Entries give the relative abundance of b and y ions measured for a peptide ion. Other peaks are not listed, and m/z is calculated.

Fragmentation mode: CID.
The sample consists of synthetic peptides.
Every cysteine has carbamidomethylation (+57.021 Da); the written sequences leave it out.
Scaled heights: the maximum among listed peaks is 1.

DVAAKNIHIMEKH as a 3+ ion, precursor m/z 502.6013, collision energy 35
156.077 0.200 y1; 215.103 0.080 b2;
284.172 0.020 y2; 286.140 0.050 b3;
329.173 0.020 y5++; 357.177 0.030 b4;
397.703 0.030 y6++; 413.214 0.020 y3;
425.233 0.220 b8++; 454.245 0.050 y7++;
481.775 0.250 b9++; 485.272 0.110 b5;
511.266 0.030 y8++; 544.255 0.080 y4;
547.295 0.030 b10++; 575.313 0.070 y9++;
599.315 0.030 b6; 610.832 0.190 y10++;
611.816 0.200 b11++; 646.351 0.370 y11++;
657.339 0.090 y5; 675.864 1.000 b12++;
695.885 0.030 y12++; 712.399 0.050 b7;
794.398 0.020 y6; 849.458 0.070 b8;
962.542 0.050 b9; 1093.582 0.030 b10;
1222.625 0.010 b11

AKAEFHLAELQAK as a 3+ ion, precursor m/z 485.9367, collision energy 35
200.139 0.040 b2; 342.677 0.080 b6++;
386.732 0.030 y7++; 399.219 0.060 b7++;
400.219 0.050 b4; 434.737 0.030 b8++;
455.261 0.030 y8++; 459.293 0.030 y4;
499.259 0.010 b9++; 528.795 0.160 y9++;
555.801 0.010 b10++; 588.335 0.070 y5;
593.317 0.040 y10++; 619.830 0.030 b11++;
628.835 1.000 y11++; 655.349 0.020 b12++;
659.372 0.170 y6; 684.346 0.070 b6;
692.883 0.020 y12++; 772.456 0.070 y7

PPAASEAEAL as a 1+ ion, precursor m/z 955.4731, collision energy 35
337.187 0.170 b4; 424.219 0.100 b5;
553.262 0.290 b6; 624.299 0.310 b7;
690.330 0.030 y7; 753.341 1.000 b8;
761.368 0.020 y8; 824.378 0.850 b9;
858.420 0.160 y9

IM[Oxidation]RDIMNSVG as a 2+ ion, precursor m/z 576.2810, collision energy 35
175.108 0.016 y2; 261.127 0.032 b2;
262.140 0.048 y3; 376.183 0.063 y4;
388.693 0.063 b6++; 417.228 0.048 b3;
445.715 0.127 b7++; 446.221 0.063 y8++;
489.231 0.413 b8++; 507.223 0.190 y5;
519.739 0.175 y9++; 532.255 0.143 b4;
538.765 1.000 b9++; 620.307 0.032 y6;
645.339 0.143 b5; 735.334 0.143 y7;
776.379 0.190 b6; 890.422 0.159 b7;
891.435 0.111 y8; 977.454 0.159 b8;
1038.471 0.063 y9